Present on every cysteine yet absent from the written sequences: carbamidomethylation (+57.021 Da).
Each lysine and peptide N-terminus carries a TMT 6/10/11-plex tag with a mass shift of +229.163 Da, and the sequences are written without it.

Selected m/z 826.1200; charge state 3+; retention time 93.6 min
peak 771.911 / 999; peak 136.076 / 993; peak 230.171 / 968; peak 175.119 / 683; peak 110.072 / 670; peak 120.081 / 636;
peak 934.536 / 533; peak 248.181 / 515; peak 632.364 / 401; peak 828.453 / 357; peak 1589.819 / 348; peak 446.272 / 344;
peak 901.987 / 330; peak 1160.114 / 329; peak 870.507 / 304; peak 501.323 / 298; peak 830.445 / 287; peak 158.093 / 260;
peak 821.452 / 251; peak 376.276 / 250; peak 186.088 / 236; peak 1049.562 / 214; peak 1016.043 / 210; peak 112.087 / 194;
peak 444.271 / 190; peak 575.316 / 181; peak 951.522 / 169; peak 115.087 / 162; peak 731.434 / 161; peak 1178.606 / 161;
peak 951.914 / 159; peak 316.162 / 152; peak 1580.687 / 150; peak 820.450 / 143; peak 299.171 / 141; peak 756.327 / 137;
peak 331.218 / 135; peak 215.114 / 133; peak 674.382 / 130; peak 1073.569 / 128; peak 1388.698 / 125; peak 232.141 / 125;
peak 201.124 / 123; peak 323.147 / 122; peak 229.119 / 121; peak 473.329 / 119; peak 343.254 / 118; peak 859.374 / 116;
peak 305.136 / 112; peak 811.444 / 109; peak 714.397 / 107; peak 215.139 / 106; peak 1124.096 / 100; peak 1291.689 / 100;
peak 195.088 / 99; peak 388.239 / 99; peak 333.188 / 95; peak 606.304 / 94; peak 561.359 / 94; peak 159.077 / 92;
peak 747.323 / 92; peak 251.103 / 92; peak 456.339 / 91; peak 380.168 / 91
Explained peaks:
112.09: immonium R-NH3
120.08: immonium F
158.09: y1-NH3
159.08: internal-TG
175.12: y1
201.12: internal-DI-CO
215.11: y2-NH3
215.14: internal-LT
229.12: internal-DI
230.17: intact tag
232.14: y2
316.16: y3-NH3
331.22: b1
333.19: y3
388.24: b2
444.27: b6++
446.27: y4
473.33: a3
501.32: b3
575.32: y5
632.36: b4
674.38: y6
714.40: b11++
731.43: b5
771.91: b12++
820.45: parent-NH3+++
821.45: y7
828.45: b13++
870.51: b6-NH3
901.99: b14++
934.54: y8
951.52: b15++
1016.04: b16++
1049.56: y9
1073.57: y19++
1178.61: y10
1291.69: y11
1388.70: y12-NH3
1589.82: y14
Candidate: TGLMVRPSNLEDIFVELTGR
Assignment confidence: 0.99
Precursor mass error: +0.9 ppm
Explained intensity: 66%
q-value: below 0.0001
Measured neutral mass: 2475.338 Da

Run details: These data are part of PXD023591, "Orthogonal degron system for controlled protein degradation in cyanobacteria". The sample analysed here came from Synechococcus elongatus PCC 7942 = FACHB-805. Sample conditions: strain: PCC 7942; method: TMT labelling, nanoLC-MS/MS Q Exactive HF-X, HCD DDA; mixed conditions: uninduced, 2 h induced, 4 h induced degron system (3 replicates each). Enzyme: trypsin.